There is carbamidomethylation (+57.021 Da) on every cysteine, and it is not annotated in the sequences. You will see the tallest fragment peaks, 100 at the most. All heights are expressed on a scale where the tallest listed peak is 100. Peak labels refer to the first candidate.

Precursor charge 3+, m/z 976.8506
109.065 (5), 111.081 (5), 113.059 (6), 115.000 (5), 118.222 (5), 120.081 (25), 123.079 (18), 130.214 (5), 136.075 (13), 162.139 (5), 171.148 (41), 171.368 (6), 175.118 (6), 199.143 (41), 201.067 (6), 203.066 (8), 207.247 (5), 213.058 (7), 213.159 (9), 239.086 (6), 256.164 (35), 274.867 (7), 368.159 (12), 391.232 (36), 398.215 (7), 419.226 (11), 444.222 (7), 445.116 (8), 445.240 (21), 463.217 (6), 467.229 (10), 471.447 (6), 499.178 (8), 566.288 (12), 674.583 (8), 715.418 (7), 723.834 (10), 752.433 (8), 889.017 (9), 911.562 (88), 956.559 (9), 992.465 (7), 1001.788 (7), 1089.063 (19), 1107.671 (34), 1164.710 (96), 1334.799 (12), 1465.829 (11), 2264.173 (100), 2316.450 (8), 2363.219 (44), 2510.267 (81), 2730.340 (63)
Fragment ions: nothing assigned
Candidates, best first: no peptide assigned
Neutral mass: 2927.530 Da

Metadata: The study's record names Homo sapiens and Mus musculus. Sample conditions: method: HCD, Orbitrap MS/MS peak list (MaxQuant). Peptides were generated by digestion with trypsin. Processing: isotope clusters collapsed and converted to charge 1; other peaks left as measured.